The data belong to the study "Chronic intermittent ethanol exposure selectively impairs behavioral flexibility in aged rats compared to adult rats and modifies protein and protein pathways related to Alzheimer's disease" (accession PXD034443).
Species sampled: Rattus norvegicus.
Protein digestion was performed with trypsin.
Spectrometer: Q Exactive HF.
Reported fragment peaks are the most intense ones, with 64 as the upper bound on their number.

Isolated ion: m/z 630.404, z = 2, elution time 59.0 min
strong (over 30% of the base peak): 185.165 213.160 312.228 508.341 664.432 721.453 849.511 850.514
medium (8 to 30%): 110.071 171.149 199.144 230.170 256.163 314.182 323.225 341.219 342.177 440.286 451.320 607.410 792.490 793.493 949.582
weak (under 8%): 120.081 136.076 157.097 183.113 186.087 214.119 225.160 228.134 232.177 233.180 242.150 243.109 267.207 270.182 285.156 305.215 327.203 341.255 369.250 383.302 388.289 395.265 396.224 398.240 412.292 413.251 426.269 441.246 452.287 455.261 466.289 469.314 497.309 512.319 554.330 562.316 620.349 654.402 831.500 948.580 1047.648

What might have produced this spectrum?
LVVVGAGGVGK[TMTpro] - confident, 99%

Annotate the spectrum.
508.341,y2
213.160,b2
721.453,y5
312.228,b3
185.165,a2
849.511,y7
664.432,y4
607.410,y3
451.320,y1
171.149,internal-VV-CO
256.163,internal-VVG
792.490,y6
199.144,internal-VV
327.203,internal-VVGA
305.215,tag ion
948.580,y8
157.097,internal-VG
1047.648,y9
243.109,internal-GAGG
228.134,internal-VGA
285.156,internal-VGAG
186.087,internal-GAG
214.119,internal-GGV

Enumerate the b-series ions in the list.
b2 and b3.

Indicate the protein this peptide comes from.
GTPase KRas (Kras, P08644), residues 6 to 16 (other genes whose proteins hold it: 6).

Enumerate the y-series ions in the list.
y1, y2, y3, y4, y5, y6, y7, y8 and y9.